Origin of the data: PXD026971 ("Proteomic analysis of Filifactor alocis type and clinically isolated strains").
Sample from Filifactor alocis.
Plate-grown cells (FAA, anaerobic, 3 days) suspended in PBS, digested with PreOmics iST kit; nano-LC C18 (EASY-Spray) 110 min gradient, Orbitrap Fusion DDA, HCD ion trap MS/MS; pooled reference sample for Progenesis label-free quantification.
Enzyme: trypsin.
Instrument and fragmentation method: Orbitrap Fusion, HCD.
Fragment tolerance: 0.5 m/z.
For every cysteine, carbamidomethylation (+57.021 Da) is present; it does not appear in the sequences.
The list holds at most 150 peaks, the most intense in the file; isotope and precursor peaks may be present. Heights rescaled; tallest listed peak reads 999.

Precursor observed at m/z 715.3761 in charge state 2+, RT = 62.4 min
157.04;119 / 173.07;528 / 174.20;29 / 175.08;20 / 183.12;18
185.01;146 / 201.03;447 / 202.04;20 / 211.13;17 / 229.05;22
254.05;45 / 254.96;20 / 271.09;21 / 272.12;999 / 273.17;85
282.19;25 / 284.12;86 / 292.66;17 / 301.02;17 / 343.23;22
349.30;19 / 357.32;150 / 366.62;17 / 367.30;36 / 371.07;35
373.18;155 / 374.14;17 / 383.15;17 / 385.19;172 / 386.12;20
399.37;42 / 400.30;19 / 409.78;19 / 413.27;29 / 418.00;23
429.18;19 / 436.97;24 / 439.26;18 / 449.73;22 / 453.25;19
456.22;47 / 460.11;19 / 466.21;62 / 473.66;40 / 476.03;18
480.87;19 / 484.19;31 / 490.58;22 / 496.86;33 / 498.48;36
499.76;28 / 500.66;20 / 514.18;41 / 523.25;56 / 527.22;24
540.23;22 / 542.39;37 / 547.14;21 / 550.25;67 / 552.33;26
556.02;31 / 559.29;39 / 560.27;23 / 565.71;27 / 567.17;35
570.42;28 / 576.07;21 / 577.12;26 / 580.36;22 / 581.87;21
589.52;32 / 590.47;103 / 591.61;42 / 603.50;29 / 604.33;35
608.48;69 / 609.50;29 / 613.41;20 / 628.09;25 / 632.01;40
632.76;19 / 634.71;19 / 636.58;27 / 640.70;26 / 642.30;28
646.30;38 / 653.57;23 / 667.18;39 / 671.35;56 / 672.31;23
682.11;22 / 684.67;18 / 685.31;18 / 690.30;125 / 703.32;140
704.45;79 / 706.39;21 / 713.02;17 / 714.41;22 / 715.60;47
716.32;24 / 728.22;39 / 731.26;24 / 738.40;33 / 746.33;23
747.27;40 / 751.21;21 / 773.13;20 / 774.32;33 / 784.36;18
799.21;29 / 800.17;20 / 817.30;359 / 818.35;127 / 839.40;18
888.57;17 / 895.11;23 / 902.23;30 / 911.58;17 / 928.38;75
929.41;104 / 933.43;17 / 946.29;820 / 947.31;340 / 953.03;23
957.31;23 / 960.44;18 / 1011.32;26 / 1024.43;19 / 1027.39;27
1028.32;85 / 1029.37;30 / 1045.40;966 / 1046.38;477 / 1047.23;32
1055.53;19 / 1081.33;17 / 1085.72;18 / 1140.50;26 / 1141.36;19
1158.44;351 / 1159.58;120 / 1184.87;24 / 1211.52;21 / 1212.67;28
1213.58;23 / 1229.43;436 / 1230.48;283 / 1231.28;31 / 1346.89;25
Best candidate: TVAIVENGSWTPR (0.99)
Mods: none; Monoisotopic mass: 1428.7361 Da; Bonds covered: 11 of 12; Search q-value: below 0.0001; Order not fixed by the main ion series: T1-V2
Matched peaks: 157.04 = y1-H2O+, 173.07 = a2+, 175.08 = y1+, 201.03 = b2+, 272.12 = y2+, 373.18 = y3+, 374.14 = y3+ 13C, 385.19 = b4+, 386.12 = b4+ 13C, 456.22 = a5+, 466.21 = b5-H2O+, 484.19 = b5+, 559.29 = y4+, 646.30 = y5+, 703.32 = y6+, 704.45 = y6+ 13C, 784.36 = b8+, 817.30 = y7+, 818.35 = y7+ 13C, 928.38 = y8-H2O+, 929.41 = y8-NH3+, 946.29 = y8+, 947.31 = y8+ 13C, 1027.39 = y9-H2O+, 1028.32 = y9-NH3+, 1029.37 = y9-NH3+ 13C, 1045.40 = y9+, 1046.38 = y9+ 13C, 1158.44 = y10+, 1159.58 = y10+ 13C, 1211.52 = y11-H2O+, 1229.43 = y11+, 1230.48 = y11+ 13C